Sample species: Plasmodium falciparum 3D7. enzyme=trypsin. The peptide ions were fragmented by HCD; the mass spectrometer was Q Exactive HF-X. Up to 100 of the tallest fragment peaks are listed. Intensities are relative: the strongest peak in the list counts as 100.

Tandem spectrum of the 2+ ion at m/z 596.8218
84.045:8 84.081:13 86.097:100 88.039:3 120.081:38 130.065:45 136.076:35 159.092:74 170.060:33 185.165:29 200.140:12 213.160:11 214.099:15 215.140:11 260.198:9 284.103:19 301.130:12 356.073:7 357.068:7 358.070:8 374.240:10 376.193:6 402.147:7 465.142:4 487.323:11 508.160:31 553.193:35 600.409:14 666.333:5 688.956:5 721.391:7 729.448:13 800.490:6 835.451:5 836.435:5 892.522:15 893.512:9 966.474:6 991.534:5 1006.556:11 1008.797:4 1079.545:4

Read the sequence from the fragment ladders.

Neutral precursor mass: 1191.629 Da, from m/z 596.8218 at charge 2+.

Take water plus a proton (19.018) as the start and read the y series from the C-terminus:
y2 260.198: +241.180 = possibly K + L/I
y3 374.240: +114.042 = N
y4 487.323: +113.083 = L/I
y5 600.409: +113.086 = L/I
y6 729.448: +129.039 = E
y7 892.522: +163.074 = Y
y8 1006.556: +114.034 = N
MH+ minus the last y ion: 186.08 = W

From these steps alone: WNYELLN{241.180}. L = Leu or Ile.

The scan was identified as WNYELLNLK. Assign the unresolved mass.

The gap of 241.180 is LK, calculated 241.179.
Whole peptide: calculated 1191.629 Da, measured 1191.629.

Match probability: 99%
What each peak is: 84.045 (immonium E-H2O) | 84.081 (immonium K-NH3) | 86.097 (immonium L/I) | 136.076 (immonium Y) | 159.092 (immonium W) | 260.198 (y2) | 284.103 (b2-NH3) | 301.130 (b2) | 374.240 (y3) | 487.323 (y4) | 600.409 (y5) | 729.448 (y6) | 892.522 (y7) | 1006.556 (y8)